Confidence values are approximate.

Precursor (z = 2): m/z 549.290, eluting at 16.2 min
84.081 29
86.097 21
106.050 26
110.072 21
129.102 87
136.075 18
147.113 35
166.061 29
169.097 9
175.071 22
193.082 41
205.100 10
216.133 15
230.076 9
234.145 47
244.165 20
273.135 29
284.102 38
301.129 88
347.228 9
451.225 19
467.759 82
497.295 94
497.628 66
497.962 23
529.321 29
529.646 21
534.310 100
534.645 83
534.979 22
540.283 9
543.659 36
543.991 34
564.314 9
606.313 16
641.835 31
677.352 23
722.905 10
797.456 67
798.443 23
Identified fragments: y1 +K 147.11, y2 +S 234.15, y3 +L 347.23, y7 797.46, y8(2+) +H 467.76, b2 +YH 301.13, y1-H2O 129.10, y2-H2O 216.13, a2 273.14, p-H2O(2+) 540.28, immonium K-NH3 84.08, immonium L/I 86.10, immonium H 110.07, immonium Y 136.08
First choice: YHAEHLLSK
Confidence: 0.99
Runners-up: none
Mods: none
Theoretical neutral mass: 1096.5665 Da
Share of listed intensity explained: 40%
Backbone bonds with an ion: 5 of 8
Protein match: S-formylglutathione hydrolase (PSYICH_LOCUS8679, A0A9P0D085)
Protein positions: 277-285
Organism: Psylliodes chrysocephalus

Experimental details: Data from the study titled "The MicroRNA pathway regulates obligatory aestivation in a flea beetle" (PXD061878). Organism(s): Psylliodes chrysocephalus. Recorded for this sample: material: whole body, adult females (pool of 4). Protein cleavage by trypsin. Acquisition details: instrument Q Exactive, fragmentation HCD.